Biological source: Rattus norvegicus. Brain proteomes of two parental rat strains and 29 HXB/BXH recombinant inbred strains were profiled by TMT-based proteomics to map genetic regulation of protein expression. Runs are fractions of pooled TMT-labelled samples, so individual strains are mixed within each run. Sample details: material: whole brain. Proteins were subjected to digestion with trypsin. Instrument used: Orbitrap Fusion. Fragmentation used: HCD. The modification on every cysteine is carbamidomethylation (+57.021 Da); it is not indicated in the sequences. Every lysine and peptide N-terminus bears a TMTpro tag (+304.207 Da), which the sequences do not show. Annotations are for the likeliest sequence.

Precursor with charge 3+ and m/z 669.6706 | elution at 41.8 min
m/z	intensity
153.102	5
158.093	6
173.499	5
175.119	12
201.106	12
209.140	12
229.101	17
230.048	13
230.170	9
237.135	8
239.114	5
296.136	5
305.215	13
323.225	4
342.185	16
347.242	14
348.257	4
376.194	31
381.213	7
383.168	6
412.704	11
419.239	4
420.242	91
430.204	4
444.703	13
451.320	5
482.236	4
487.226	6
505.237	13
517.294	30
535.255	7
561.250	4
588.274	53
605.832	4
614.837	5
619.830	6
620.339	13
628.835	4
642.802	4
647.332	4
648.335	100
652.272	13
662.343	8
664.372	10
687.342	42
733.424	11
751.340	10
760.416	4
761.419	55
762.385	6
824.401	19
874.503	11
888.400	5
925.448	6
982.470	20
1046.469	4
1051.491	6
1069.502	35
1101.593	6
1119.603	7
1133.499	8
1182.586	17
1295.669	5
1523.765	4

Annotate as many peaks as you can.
{"y1 +R": 175.119, "y4 +GSG": 376.194, "y5 +E": 505.237, "y6 +M(+15.99)": 652.272, "y7 +V": 751.340, "y8 +H": 888.400, "y8++": 444.703, "y10 +GT": 1046.469, "y11 +S": 1133.499, "b1 +D": 420.242, "b2 +P": 517.294, "b3 +M": 648.335, "b4 +L": 761.419, "b5 +L": 874.503, "b8 +SGT": 1119.603, "b9++ +H": 628.835, "y1-NH3": 158.093, "y5-H2O": 487.226, "y6-CH4SO": 588.274, "y7-CH4SO": 687.342, "y8-CH4SO": 824.401, "y8-CH4SO++": 412.704, "y9-CH4SO": 925.448, "y10-CH4SO": 982.470, "y11-CH4SO": 1069.502, "y12-CH4SO": 1182.586, "y13-CH4SO": 1295.669, "y15-CH4SO": 1523.765, "b8-H2O": 1101.593, "b9-H2O++": 619.830, "a3": 620.339, "a4": 733.424, "PM-CO internal": 201.106, "HV-CO internal": 209.140, "PM internal": 229.101, "HV internal": 237.135, "TH internal": 239.114, "GTH internal": 296.136, "PML internal": 342.185, "SGTH internal": 383.168, "whole tag": 305.215}

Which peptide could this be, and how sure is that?
DPMLLSGTHVM(+15.99)EGSGR
Estimated confidence: 0.99

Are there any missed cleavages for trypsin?
The peptide contains none.

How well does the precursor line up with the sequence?
We calculate m/z 669.6701, so the error is +0.7 ppm.

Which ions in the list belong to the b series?
b1, b2, b3, b4, b5, b8 and b9.